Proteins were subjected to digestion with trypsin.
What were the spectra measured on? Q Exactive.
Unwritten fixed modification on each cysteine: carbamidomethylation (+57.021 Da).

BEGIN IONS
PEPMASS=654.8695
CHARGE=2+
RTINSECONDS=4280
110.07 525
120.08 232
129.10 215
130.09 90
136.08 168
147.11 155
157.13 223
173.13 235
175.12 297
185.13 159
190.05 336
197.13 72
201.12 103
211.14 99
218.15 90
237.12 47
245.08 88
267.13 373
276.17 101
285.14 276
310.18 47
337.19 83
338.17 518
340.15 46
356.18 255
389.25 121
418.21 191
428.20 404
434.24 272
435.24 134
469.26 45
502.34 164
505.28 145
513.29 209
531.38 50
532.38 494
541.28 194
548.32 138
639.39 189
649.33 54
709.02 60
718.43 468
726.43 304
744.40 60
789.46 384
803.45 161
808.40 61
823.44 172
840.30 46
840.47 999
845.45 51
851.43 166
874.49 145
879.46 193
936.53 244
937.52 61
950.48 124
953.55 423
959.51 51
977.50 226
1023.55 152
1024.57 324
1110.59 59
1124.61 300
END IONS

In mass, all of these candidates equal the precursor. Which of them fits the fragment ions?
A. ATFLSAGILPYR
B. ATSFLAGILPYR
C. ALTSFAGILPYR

C, namely ALTSFAGILPYR. The b and y ion matches total 6 for A, 6 for B and 10 for C.

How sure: 99%
Peak annotations: immonium F 120.08, immonium Y 136.08, a2 157.13, y1 175.12, b2 185.13, y3-NH3 418.21, y3 435.24, y4 548.32, y6 718.43, y7 789.46, b9 874.49, y8 936.53, b10-H2O 953.55, y9 1023.55, y10 1124.61